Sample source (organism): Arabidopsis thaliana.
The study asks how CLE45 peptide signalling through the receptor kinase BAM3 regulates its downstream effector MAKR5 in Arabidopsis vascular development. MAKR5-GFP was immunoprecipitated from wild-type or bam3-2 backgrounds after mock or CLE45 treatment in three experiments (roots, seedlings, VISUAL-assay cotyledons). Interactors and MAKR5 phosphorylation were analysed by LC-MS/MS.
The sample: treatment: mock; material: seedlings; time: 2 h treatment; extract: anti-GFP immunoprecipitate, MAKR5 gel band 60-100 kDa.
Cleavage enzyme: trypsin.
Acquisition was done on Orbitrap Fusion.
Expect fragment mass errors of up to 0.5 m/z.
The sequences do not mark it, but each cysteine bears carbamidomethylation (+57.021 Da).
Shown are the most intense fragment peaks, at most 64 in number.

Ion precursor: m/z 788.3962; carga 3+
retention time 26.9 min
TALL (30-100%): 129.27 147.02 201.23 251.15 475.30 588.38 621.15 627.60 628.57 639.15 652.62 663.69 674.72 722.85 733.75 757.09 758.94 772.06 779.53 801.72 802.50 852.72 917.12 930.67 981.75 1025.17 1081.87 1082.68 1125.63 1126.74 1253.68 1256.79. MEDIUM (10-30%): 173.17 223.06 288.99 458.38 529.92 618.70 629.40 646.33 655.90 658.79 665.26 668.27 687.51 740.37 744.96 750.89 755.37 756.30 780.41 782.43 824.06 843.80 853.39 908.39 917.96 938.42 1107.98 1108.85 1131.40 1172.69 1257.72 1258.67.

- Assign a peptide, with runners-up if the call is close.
  LSNSEETSASTPTKENVIASAAR (very high)

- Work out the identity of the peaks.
  475.30 y5; 588.38 y6; 687.51 y7; 801.72 y8; 930.67 y9; 529.92 y10++; 1256.79 y12; 722.85 y14++; 852.72 y17++; 917.12 y18++; 981.75 y19++; 1025.17 y20++; 1125.63 y22++; 750.89 y22+++; 201.23 b2; 458.38 y5-NH3; 843.80 y17-H2O++; 173.17 a2; 1257.72 y12 M+1

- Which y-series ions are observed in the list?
  y5, y6, y7, y8, y9, y10, y12, y14, y17, y18, y19, y20 and y22.

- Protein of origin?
  Leucine-rich repeat protein contains similarity to elicitor-inducible receptor EIR (Q9LUQ2), residues 333 to 355; the same sequence is also encoded elsewhere (other genes: 4).

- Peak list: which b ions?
  b2.

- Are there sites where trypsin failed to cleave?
  Count: 1. Location: after K14.